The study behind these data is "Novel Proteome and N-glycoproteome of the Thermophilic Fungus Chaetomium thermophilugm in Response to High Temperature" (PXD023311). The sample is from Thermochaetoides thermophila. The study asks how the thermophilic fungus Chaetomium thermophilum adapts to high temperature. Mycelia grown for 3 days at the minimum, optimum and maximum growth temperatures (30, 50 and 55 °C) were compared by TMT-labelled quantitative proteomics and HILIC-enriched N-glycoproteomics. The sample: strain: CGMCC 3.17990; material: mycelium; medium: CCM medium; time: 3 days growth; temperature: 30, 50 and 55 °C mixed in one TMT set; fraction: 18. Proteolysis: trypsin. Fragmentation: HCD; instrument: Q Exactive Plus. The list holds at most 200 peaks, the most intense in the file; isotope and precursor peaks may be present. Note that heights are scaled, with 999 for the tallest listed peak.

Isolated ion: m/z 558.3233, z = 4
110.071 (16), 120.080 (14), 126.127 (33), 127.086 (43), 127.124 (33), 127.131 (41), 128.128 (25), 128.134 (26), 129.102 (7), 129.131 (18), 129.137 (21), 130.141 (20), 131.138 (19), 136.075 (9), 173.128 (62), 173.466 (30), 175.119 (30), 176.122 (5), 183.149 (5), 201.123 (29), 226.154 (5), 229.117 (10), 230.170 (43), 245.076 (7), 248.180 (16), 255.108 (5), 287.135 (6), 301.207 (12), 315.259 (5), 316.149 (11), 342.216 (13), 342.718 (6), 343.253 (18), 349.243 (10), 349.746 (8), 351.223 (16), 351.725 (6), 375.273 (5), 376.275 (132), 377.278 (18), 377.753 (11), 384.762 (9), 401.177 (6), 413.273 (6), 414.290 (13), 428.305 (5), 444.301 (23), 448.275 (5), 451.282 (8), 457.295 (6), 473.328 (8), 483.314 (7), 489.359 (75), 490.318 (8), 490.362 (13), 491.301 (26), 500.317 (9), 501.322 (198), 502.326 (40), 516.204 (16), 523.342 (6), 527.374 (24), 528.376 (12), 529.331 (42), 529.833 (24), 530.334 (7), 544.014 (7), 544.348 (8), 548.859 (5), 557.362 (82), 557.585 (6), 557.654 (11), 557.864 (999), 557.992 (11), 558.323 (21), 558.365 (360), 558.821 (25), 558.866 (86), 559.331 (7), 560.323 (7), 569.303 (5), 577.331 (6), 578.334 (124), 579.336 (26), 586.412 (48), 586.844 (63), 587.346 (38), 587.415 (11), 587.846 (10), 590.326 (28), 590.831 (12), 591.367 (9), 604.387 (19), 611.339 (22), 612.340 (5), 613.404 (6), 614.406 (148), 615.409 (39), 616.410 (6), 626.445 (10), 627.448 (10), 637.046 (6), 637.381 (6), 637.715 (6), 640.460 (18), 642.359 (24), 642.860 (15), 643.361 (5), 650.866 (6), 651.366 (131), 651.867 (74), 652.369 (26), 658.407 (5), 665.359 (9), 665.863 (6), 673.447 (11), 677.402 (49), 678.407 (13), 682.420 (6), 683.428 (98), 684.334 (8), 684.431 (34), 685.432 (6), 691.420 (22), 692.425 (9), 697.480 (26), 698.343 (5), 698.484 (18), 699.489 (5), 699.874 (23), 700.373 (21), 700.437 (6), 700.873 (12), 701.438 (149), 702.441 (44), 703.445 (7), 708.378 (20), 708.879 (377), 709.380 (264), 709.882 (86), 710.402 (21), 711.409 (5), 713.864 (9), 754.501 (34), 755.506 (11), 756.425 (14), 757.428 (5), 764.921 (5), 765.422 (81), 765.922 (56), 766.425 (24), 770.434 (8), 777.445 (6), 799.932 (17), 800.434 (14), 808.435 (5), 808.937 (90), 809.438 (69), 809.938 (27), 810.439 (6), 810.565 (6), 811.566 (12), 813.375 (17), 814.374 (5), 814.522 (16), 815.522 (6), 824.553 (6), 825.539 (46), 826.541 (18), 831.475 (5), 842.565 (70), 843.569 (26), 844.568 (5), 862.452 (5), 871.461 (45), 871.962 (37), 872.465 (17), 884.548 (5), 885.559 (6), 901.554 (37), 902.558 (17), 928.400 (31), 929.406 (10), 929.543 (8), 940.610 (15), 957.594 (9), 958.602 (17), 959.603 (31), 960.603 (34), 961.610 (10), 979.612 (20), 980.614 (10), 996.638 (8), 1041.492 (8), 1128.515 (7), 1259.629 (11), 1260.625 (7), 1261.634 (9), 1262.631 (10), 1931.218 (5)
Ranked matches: {"[TMT6plex]-LTGISLDEDRPLSDLK[TMT6plex]": "confident"}
Modifications: a TMT 6/10/11-plex tag on the N-terminus and a TMT 6/10/11-plex tag on K16; Chemical formula: C92[13C]8H170N22[15N]2O32; Calculated monoisotopic mass: 2229.2622 Da; Share of listed intensity explained: 54%; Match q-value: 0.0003; Residues the ladder does not order: P11-L12
Identified fragments: tag reporter = 126.13, tag reporter = 127.12, tag reporter = 127.13, tag reporter = 128.13, tag reporter = 128.13, tag reporter = 129.13, tag reporter = 129.14, tag reporter = 130.14, tag reporter = 131.14, internal-IS-28 = 173.13, internal-IS = 201.12, internal-LD = 229.12, intact tag = 230.17, internal-DE = 245.08, a1 = 315.26, internal-SLD = 316.15, b1 = 343.25, y1 = 376.28, y1 iso1 = 377.28, internal-EDR = 401.18, b2 = 444.30, y6(2+) = 451.28, a3 = 473.33, b3-18 = 483.31, y2 = 489.36, y2 iso1 = 490.36, b3 = 501.32, b3 iso1 = 502.33, internal-DEDR = 516.20, y7(2+) = 529.33, y7(2+) iso1 = 529.83, y7(2+) iso2 = 530.33, prec(4+) = 558.32, y8-17(2+) = 578.33, a4 = 586.41, y8(2+) = 586.84, a4 iso1 = 587.42, y3 = 604.39, b4 = 614.41, b4 iso1 = 615.41, b4 iso2 = 616.41, y9-18(2+) = 642.36, y9-18(2+) iso1 = 642.86, y9-18(2+) iso2 = 643.36, y9(2+) = 651.37, y9(2+) iso1 = 651.87, y9(2+) iso2 = 652.37, b10(2+) = 665.36, b10(2+) iso1 = 665.86, a5 = 673.45, b5-18 = 683.43, b5-18 iso1 = 684.43, b5-18 iso2 = 685.43, y4 = 691.42, y4 iso1 = 692.43, y10-18(2+) = 699.87, y10-18(2+) iso1 = 700.37, y10-18(2+) iso2 = 700.87, b5 = 701.44, b5 iso1 = 702.44, b5 iso2 = 703.45, y10(2+) = 708.88, y10(2+) iso1 = 709.38, y10(2+) iso2 = 709.88, y11(2+) = 765.42, y11(2+) iso1 = 765.92, y11(2+) iso2 = 766.43, b12(2+) = 770.43, y12-18(2+) = 799.93, y12-18(2+) iso1 = 800.43, y12(2+) = 808.94, y12(2+) iso1 = 809.44, y12(2+) iso2 = 809.94, y12(2+) iso3 = 810.44, b6 = 814.52, b6 iso1 = 815.52, b14-18(2+) = 862.45, b14(2+) = 871.46, b14(2+) iso1 = 871.96, b14(2+) iso2 = 872.47, y6 = 901.55, y6 iso1 = 902.56, b7 = 929.54
Probable second peptide in the scan: [TMT6plex]-ALIVALER, 2+, precursor 557.36. Ions: y1 = 175.12, b2 = 414.29, b3 = 527.37, y5 = 587.35, b4 = 626.45, b5 = 697.48, y6 = 700.44, b6 = 810.57